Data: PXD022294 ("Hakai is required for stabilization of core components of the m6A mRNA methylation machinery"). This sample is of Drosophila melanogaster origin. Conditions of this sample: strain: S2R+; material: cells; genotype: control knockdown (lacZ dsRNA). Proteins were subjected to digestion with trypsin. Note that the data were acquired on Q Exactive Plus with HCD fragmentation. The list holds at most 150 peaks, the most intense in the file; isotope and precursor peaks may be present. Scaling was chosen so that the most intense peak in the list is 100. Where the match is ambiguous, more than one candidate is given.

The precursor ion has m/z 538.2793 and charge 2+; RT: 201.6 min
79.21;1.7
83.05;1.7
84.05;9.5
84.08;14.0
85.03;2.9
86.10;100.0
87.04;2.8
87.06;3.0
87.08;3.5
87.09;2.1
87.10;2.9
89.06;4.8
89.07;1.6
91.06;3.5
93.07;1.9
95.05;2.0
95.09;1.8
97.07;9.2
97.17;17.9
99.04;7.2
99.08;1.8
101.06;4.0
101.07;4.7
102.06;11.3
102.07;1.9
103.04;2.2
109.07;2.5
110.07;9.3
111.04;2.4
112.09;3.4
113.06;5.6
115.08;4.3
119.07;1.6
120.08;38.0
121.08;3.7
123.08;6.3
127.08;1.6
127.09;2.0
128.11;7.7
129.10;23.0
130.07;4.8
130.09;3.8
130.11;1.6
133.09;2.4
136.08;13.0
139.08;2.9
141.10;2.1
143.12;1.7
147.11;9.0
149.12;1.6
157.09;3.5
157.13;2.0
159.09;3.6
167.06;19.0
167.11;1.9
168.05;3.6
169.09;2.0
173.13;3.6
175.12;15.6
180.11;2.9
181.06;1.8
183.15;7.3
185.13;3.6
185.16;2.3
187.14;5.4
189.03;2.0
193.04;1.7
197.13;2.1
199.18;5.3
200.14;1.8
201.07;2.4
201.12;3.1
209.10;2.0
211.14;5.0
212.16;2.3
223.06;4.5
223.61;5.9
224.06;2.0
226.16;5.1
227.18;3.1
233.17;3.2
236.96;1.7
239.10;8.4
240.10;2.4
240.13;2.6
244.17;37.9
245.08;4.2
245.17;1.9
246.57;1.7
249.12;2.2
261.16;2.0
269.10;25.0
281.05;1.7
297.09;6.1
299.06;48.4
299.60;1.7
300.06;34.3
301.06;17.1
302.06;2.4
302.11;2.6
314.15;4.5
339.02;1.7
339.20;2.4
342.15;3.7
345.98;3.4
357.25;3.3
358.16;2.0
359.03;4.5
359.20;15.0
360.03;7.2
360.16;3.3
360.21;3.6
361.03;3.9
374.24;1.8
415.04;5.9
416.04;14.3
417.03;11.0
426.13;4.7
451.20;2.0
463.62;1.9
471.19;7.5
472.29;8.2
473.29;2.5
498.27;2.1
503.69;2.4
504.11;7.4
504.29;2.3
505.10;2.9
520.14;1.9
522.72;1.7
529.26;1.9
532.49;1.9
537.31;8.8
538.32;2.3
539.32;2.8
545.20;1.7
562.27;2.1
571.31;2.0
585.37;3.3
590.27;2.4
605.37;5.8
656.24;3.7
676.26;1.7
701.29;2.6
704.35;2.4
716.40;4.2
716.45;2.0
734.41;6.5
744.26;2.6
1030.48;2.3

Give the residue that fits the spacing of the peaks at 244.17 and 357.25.
A difference of 113.08 is observed; it matches leucine or isoleucine (L/I), residue mass 113.08.

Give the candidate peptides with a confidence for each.
C[Nethylmaleimide]LEFTIPK
Confidence: almost certain, 98%

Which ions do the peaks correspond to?
y1 = 147.11, y2 = 244.17, y3 = 357.25, y5 = 605.37, y6 = 734.41, b2 = 342.15, b3 = 471.19, y1-H2O = 129.10, y1-NH3 = 130.09, y2-H2O = 226.16, y6-H2O = 716.40, b5-H2O = 701.29, a1 = 201.07, a2 = 314.15, Imm-E-H2O = 84.05, Imm-K-NH3 = 84.08, Imm-L/I = 86.10, Imm-E = 102.06, Imm-F = 120.08, Imm-F+i = 121.08, y1-H2O+i = 130.11, y2+i = 245.17

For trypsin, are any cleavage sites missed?
Missed cleavages: none.

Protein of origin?
Cytosolic Prostaglandin E synthase (cPges, Q9VH95), residues 78 to 85.

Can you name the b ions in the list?
b2 and b3.